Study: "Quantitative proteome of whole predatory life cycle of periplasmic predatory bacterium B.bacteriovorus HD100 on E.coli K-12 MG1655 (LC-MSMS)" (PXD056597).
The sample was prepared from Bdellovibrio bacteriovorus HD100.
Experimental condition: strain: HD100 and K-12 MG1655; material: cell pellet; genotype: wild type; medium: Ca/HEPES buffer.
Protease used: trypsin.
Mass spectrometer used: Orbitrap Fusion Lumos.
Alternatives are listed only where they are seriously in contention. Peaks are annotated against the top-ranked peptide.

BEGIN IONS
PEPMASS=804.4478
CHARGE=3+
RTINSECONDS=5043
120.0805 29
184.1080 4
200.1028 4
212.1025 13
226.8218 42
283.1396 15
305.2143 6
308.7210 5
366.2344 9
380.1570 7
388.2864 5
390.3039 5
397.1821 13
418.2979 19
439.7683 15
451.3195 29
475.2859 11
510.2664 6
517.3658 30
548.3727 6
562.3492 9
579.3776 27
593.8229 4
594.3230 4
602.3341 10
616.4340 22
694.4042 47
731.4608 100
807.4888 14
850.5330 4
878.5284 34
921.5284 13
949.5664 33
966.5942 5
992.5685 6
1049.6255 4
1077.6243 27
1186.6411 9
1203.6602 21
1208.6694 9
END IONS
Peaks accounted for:
m/z 451.3195: y1
m/z 579.3776: y2
m/z 694.4042: y3
m/z 807.4888: y4
m/z 921.5284: y5
m/z 992.5685: y6
m/z 1203.6602: y8
m/z 602.3341: y8^2
m/z 418.2979: b1
m/z 517.3658: b2
m/z 616.4340: b3
m/z 731.4608: b4
m/z 878.5284: b5
m/z 949.5664: b6
m/z 1077.6243: b7
m/z 1208.6694: b8
m/z 562.3492: y2-NH3
m/z 1186.6411: y8-NH3
m/z 593.8229: y8-NH3^2
m/z 390.3039: a1
m/z 850.5330: a5
m/z 1049.6255: a7
m/z 184.1080: internal-PN-CO
m/z 200.1028: internal-AQ
m/z 212.1025: internal-PN
m/z 283.1396: internal-PNA
m/z 397.1821: internal-PNAN
m/z 510.2664: internal-PNANI
m/z 120.0805: imm F
m/z 305.2143: intact tag
m/z 594.3230: y8-NH3^2 isotope
What it could be:
* (tmtpro)-LVVDFAQMPNANIDQK(tmtpro) 99%
Modifications: a TMTpro tag on the N-terminus and a TMTpro tag on K16; Monoisotopic mass: 2410.3176 Da; Precursor mass error: +1.7 ppm; Intensity explained: 85%; Backbone bonds with an ion: 14 of 15; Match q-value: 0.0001; Protein's organism: Bdellovibrio bacteriovorus; Neutral mass: 2410.322 Da; Order not shown by the fragments: P9-N10